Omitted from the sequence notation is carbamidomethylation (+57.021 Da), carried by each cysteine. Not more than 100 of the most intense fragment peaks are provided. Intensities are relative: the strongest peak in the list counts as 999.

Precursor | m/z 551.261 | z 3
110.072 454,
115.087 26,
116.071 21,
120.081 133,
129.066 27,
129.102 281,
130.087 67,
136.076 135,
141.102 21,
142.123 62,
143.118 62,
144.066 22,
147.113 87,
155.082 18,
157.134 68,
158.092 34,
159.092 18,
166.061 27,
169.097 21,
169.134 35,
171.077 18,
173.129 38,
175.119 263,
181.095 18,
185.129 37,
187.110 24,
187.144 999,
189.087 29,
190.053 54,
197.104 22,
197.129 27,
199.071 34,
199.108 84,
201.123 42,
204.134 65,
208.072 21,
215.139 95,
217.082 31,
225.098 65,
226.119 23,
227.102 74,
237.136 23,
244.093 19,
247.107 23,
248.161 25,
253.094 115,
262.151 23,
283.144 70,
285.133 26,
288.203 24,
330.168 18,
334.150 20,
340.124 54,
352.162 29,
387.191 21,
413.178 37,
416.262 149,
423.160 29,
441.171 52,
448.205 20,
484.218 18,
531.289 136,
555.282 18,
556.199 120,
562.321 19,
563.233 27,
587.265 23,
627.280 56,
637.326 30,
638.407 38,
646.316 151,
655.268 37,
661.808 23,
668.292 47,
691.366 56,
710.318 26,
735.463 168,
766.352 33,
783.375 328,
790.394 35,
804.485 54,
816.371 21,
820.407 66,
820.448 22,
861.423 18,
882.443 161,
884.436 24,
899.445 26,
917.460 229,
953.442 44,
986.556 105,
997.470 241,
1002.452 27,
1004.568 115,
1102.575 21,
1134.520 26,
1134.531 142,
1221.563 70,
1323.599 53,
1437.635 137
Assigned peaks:
y1+	175.119
y2+	288.203
y3+	416.262
y4+	531.289
y5+	646.316
y6+	783.375
y7+	882.443
y8+	997.470
y9+	1134.531
y10+	1221.563
y11++	661.808
y12+	1437.635
b2+	215.139
b3+	330.168
y1-NH3+	158.092
y6-NH3+	766.352
y12-H2O++	710.318
b2-H2O+	197.129
a2+	187.144
TS-H2O internal	171.077
TS internal	189.087
SH-CO internal	197.104
DT-H2O internal	199.071
DT internal	217.082
SH internal	225.098
VH internal	237.136
DQ internal	244.093
HD internal	253.094
SHD internal	340.124
HDV internal	352.162
DTSH internal	441.171
H immonium	110.072
Peptide: TIDTSHDVHDDQLR
Confidence in the match: 0.99
Also possible: none close
Modified residues: none; Calculated mass: 1650.7598 Da; Cleavages seen: 12 of 13; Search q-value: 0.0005; Observed mass: 1650.761 Da; Cleavage: one end was not made by the enzyme; Residues whose order the peaks leave open: T1-I2

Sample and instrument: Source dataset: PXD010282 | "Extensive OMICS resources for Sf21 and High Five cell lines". The study's record names Spodoptera frugiperda and Trichoplusia ni. Sample details: strain: Sf21; material: cells; extract: tryptic peptides, high pH reversed-phase prefractionated; method: MaxQuant Andromeda peak list, HCD FTMS. Protease used: trypsin. Fragment m/z values are singly charged equivalents where a charge could be assigned, and as recorded otherwise.